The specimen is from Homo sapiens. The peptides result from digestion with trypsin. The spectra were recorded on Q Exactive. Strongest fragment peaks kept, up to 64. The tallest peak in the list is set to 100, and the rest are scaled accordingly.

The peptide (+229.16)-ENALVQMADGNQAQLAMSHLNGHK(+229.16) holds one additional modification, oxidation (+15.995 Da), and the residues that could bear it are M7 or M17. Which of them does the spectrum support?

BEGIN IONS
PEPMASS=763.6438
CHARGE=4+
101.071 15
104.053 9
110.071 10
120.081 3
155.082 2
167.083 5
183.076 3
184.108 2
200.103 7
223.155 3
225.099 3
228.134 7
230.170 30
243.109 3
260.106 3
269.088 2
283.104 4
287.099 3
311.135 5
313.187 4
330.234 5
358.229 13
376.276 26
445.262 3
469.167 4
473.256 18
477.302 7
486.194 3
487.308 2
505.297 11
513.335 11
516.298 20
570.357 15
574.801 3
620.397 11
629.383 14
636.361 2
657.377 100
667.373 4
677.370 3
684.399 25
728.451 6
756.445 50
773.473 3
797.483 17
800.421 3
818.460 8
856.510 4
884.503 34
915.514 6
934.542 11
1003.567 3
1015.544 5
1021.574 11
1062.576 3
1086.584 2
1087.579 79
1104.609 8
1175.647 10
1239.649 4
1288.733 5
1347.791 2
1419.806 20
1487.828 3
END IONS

Supporting ion data: b7 at 1015.544, b8 at 1086.584 and y9 at 1239.649. Fit: M17, not M7. Site: M17. Peptide: (+229.16)-ENALVQMADGNQAQLAM(+15.99)SHLNGHK(+229.16).

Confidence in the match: secure, 99%
Fragment matches: imm(Q) at 101.071; imm(M) at 104.053; imm(H) at 110.071; internal QA at 200.103; internal SH at 225.099; internal VQ at 228.134; whole tag at 230.170; internal NQ at 243.109; internal QM at 260.106; internal DGN at 287.099; internal AQL at 313.187; y1 at 376.276; a2 at 445.262; b2 at 473.256; y2 at 513.335; a3 at 516.298; y3 at 570.357; a4 at 629.383; b4 at 657.377; y4-NH3 at 667.373; y4 at 684.399; a5 at 728.451; b5 at 756.445; y5 at 797.483; a6 at 856.510; b6 at 884.503; y6 at 934.542; y7-H2O at 1003.567; b7 at 1015.544; y7 at 1021.574; b8 at 1086.584; y8-CH4SO at 1104.609; y9-CH4SO at 1175.647; y9 at 1239.649; y10-CH4SO at 1288.733; y12-CH4SO at 1487.828